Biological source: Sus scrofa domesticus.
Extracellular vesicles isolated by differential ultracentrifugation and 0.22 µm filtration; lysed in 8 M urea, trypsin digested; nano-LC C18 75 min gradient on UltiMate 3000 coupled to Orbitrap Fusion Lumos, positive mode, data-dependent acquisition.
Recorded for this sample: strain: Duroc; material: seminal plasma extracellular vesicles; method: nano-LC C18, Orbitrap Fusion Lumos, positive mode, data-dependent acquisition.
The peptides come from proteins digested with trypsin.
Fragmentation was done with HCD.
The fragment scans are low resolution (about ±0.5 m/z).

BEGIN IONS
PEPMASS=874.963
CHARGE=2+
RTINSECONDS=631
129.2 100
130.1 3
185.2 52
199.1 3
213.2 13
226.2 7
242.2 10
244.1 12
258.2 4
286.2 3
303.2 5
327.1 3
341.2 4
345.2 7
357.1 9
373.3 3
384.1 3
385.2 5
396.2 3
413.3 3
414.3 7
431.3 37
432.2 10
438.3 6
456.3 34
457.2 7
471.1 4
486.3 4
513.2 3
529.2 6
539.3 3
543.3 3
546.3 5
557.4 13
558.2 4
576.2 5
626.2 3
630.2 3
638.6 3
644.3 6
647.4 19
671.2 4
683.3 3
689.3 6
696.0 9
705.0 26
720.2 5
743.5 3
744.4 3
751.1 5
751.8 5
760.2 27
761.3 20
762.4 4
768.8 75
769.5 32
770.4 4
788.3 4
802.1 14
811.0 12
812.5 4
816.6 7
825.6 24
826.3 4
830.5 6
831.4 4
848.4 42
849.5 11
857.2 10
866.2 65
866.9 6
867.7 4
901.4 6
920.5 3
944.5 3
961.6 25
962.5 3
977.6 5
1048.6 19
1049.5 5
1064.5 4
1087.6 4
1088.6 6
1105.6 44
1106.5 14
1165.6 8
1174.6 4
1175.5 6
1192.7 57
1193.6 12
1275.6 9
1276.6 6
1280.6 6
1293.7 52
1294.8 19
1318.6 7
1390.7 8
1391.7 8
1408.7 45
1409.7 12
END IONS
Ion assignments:
| m/z | ion |
|---|---|
| 129.2 | y1-H2O |
| 185.2 | a2 |
| 213.2 | b2 |
| 258.2 | y2-NH3 |
| 341.2 | b3 |
| 413.3 | y3-H2O |
| 414.3 | y3-NH3 |
| 431.3 | y3 |
| 432.2 | y3 iso1 |
| 438.3 | b4-H2O |
| 456.3 | b4 |
| 457.2 | b4 iso1 |
| 539.3 | b5-H2O |
| 546.3 | y4 |
| 557.4 | b5 |
| 558.2 | b5 iso1 |
| 644.3 | b6 |
| 647.4 | y5 |
| 696.0 | y13-H2O++ |
| 705.0 | y13++ |
| 743.5 | y6-H2O |
| 768.8 | y14++ |
| 802.1 | b15++ |
| 825.6 | y15++ |
| 830.5 | y7-H2O |
| 848.4 | y7 |
| 849.5 | y7 iso1 |
| 866.2 | prec-H2O++ |
| 901.4 | b9 |
| 944.5 | y8-NH3 |
| 961.6 | y8 |
| 962.5 | y8 iso1 |
| 1048.6 | y9 |
| 1049.5 | y9 iso1 |
| 1087.6 | y10-H2O |
| 1088.6 | y10-NH3 |
| 1105.6 | y10 |
| 1106.5 | y10 iso1 |
| 1174.6 | y11-H2O |
| 1175.5 | y11-NH3 |
| 1192.7 | y11 |
| 1193.6 | y11 iso1 |
| 1275.6 | y12-H2O |
| 1293.7 | y12 |
| 1294.8 | y12 iso1 |
| 1318.6 | b13 |
| 1390.7 | y13-H2O |
| 1408.7 | y13 |
| 1409.7 | y13 iso1 |
Hits:
#1 VIKDTSGSISNTDRQK	firm, 99%
Mods: none
Chemical formula: C71H125N23O28
Calculated mass: 1747.9064 Da
Explained intensity: 75%
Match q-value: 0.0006
Precursor neutral mass: 1747.911 Da
Order not fixed by the main ion series: S10-N11, R14-Q15